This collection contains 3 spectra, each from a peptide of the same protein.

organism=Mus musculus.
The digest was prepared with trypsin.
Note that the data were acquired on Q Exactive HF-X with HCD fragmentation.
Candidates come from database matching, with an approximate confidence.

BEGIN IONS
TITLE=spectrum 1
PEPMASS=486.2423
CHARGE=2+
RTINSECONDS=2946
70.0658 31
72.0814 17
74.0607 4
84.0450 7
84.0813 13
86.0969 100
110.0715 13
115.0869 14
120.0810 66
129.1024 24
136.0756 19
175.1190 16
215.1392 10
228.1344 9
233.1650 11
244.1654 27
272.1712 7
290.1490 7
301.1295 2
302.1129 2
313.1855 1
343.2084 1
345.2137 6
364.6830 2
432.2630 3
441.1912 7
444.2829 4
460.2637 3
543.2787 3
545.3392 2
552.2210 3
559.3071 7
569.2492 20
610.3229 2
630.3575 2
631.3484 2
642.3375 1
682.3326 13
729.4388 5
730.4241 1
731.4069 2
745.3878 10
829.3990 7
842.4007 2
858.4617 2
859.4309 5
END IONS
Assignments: y1 = 175.1190, y3 = 441.1912, y4 = 569.2492, y5 = 682.3326, y6 = 829.3990, b3 = 290.1490, y4-NH3 = 552.2210, a2 = 115.0869, Imm-Q-NH3 = 84.0450, Imm-L/I = 86.0969, Imm-F = 120.0810, Imm-Y = 136.0756
Ranked matches:
  AAFLQYCR [high, 99%]

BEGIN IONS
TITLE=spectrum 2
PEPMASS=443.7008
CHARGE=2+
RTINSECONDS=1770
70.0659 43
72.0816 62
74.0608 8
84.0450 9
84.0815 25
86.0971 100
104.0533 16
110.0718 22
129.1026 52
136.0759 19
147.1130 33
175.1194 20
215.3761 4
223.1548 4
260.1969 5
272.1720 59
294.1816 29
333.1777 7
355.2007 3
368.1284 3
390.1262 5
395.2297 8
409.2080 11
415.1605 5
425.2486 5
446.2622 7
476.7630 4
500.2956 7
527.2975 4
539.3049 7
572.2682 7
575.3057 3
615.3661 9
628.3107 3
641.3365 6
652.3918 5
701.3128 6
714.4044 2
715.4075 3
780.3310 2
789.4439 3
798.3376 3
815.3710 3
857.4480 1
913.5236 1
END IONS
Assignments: y1 = 147.1130, y2 = 294.1816, y3 = 409.2080, y4 = 572.2682, y5 = 701.3128, y1-H2O = 129.1026, y6-NH3 = 798.3376, Imm-E-H2O = 84.0450, Imm-K-NH3 = 84.0815, Imm-Y = 136.0759
Ranked matches:
  ANEYDFK [high, 99%]
Probable co-eluting peptide: LRQENIELGEK/3 at m/z 443.58, with y3 = 333.1777, y4 = 446.2622, b4 = 527.2975, y5 = 575.3057, b5 = 641.3365

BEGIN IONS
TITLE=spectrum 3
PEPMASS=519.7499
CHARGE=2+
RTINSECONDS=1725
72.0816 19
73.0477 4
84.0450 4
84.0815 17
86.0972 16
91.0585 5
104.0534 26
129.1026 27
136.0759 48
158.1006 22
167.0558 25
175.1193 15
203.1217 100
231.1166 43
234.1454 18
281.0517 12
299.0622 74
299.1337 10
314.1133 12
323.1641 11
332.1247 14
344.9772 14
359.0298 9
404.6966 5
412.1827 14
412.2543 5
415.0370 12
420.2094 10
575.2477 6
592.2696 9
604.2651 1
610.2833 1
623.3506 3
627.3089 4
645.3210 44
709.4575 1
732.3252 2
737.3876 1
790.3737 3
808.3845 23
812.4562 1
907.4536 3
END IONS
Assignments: y2 = 234.1454, y4 = 420.2094, y6 = 645.3210, y6++ = 323.1641, y7 = 808.3845, y7++ = 404.6966, y8 = 907.4536, b2 = 231.1166, y1-H2O = 129.1026, y6-H2O = 627.3089, y7-H2O = 790.3737, a2 = 203.1217, internal PQAD = 412.1827, Imm-V = 72.0816, Imm-Q-NH3 = 84.0450, Imm-K-NH3 = 84.0815, Imm-M = 104.0534, Imm-Y = 136.0759
Ranked matches:
  MVYPQADSK [high, 99%]

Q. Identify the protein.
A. Nuclear pore complex protein Nup133 (Nup133, Q8R0G9).

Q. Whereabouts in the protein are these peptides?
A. AAFLQYCR (523-530), MVYPQADSK (787-795), ANEYDFK (1042-1048).

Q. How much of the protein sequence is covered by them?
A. Coverage = 24/1155 residues = 2%.